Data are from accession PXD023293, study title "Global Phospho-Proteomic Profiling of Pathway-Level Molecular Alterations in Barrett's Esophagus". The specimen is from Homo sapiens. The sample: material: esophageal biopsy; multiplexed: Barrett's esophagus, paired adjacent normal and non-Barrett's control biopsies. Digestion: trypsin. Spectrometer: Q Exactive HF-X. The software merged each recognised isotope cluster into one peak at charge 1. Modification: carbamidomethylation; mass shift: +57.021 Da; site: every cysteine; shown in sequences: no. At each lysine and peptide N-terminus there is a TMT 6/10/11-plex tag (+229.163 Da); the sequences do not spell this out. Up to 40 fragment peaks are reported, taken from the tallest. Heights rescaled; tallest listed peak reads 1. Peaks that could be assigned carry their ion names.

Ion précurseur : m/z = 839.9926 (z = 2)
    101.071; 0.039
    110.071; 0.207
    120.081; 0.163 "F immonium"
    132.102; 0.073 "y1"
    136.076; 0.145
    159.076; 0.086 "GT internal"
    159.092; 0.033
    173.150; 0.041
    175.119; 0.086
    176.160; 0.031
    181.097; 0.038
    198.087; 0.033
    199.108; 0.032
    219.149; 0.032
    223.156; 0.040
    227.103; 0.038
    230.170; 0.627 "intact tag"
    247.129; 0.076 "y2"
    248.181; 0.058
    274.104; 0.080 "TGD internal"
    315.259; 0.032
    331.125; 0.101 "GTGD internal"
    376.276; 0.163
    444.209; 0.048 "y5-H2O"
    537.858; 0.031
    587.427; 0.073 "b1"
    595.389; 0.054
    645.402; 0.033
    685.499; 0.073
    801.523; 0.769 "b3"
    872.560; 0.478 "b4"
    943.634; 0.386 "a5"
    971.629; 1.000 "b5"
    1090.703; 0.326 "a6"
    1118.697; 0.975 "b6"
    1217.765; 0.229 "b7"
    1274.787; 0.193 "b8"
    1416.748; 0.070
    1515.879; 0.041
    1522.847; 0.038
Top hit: KVDAVFVGTGDL
Match confidence: almost certain
Modified residues: only the fixed ones | Elemental formula: C71[13C]8H129N15[15N]2O22 | Calculated mass: 1677.9707 Da | Error: -0.0 ppm | Explained intensity: 80% | Cleavages seen: 9 of 11 | From protein: Pyridoxal kinase (PDXK, O00764) | Protein positions: 225-236 | Protein's organism: Homo sapiens | Order not fixed by the main ion series: V2-D3, T9-G10